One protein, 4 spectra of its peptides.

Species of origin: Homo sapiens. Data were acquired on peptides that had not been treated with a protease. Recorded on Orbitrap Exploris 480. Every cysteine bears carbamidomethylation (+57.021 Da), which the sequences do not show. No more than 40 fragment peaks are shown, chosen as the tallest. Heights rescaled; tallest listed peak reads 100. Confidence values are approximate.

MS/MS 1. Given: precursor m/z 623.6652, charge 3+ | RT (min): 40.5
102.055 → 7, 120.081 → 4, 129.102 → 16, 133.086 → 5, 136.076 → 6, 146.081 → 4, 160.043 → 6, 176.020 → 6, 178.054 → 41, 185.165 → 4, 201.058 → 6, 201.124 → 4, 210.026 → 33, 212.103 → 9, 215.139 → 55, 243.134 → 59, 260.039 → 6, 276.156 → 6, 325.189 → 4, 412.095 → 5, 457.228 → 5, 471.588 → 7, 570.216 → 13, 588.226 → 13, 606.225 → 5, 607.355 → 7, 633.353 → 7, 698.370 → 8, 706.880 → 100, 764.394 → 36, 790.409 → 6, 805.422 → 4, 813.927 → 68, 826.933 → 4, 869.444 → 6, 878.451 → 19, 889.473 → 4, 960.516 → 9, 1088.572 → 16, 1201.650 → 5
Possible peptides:
#1 LEVDPNIQAVRTQEKE: almost certain, 99%
Interpreted peaks: imm(E) = 102.055; internal PN = 212.103; a2 = 215.139; b2 = 243.134; y2 = 276.156; internal PNI = 325.189; b4 = 457.228; y12-NH3^2+ = 698.370; y12^2+ = 706.880; y13^2+ = 764.394; y6 = 790.409; y14^2+ = 813.927; y15-H2O^2+ = 869.444; y15^2+ = 878.451; y7 = 889.473; y8 = 960.516; y9 = 1088.572; y10 = 1201.650

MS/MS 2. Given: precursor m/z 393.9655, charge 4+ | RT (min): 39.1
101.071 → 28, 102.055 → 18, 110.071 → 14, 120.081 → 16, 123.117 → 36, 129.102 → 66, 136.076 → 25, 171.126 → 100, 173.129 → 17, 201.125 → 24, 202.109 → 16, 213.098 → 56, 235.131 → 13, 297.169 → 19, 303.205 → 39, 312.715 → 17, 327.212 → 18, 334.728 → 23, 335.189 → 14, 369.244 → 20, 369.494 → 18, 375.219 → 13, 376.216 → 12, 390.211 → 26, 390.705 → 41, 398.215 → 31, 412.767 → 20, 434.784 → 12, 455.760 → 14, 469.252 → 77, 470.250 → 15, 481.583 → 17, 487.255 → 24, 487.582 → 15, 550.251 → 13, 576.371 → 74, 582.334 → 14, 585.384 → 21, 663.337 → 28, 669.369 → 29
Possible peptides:
#1 IKYEELQSLAGKHG: almost certain, 99%
Interpreted peaks: imm(Q) = 101.071; imm(E) = 102.055; imm(H) = 110.071; imm(Y) = 136.076; y2 = 213.098; y5^2+ = 235.131; y7^2+ = 335.189; y8-H2O^2+ = 390.211; y8-NH3^2+ = 390.705; y4 = 398.215; y9^2+ = 455.760; y5 = 469.252; y13^3+ = 487.255; internal KYEE = 550.251; y6 = 582.334; b5 = 663.337; y7 = 669.369

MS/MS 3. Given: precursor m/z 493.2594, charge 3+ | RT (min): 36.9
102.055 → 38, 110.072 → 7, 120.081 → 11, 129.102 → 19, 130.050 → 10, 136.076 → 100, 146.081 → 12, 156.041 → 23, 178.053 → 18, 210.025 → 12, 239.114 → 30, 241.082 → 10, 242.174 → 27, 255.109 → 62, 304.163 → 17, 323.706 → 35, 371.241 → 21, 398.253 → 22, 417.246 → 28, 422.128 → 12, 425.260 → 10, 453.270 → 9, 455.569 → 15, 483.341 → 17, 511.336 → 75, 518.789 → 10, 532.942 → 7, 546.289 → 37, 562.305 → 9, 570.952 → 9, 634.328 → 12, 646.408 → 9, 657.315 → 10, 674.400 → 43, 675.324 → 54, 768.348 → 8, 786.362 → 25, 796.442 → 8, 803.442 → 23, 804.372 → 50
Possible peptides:
#1 LRQLYEEEIRE: almost certain, 99%
Interpreted peaks: imm(E) = 102.055; y1-H2O = 130.050; imm(Y) = 136.076; y2 = 304.163; b3 = 398.253; y3 = 417.246; y10^3+ = 455.569; a4 = 483.341; b4 = 511.336; y4 = 546.289; a5 = 646.408; y5-H2O = 657.315; b5 = 674.400; y6-H2O = 786.362; b6 = 803.442; y6 = 804.372

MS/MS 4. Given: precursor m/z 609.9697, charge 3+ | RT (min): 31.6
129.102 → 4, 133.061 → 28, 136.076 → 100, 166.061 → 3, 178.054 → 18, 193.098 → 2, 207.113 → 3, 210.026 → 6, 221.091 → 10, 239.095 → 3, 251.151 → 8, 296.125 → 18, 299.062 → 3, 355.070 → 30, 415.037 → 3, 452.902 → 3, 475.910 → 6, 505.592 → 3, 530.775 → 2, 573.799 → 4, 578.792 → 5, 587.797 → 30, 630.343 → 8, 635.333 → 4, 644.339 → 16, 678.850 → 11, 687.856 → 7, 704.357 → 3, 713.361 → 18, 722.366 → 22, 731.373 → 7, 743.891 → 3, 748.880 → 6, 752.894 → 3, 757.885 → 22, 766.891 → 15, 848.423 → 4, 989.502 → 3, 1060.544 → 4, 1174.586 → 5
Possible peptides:
#1 IHTKTTSGYAGGLSSAYGG: almost certain, 99%
Interpreted peaks: y2 = 133.061; imm(Y) = 136.076; internal GY-CO = 193.098; internal GY = 221.091; b2 = 251.151; y3 = 296.125; b10^2+ = 530.775; b12-H2O^2+ = 578.792; b12^2+ = 587.797; b13-H2O^2+ = 635.333; b13^2+ = 644.339; b14-H2O^2+ = 678.850; b14^2+ = 687.856; b15-H2O^2+ = 722.366; b15^2+ = 731.373; b16-H2O^2+ = 757.885; b16^2+ = 766.891; b17^2+ = 848.423; b9 = 989.502; b10 = 1060.544; b12 = 1174.586

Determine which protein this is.
Keratin, type II cytoskeletal 8 (KRT8, P05787).

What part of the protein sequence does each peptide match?
LEVDPNIQAVRTQEKE (78-93), LRQLYEEEIRE (224-234), IKYEELQSLAGKHG (284-297), IHTKTTSGYAGGLSSAYGG (411-429).

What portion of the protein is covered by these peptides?
The sequence coverage is 60 of 483 residues, equal to 12%.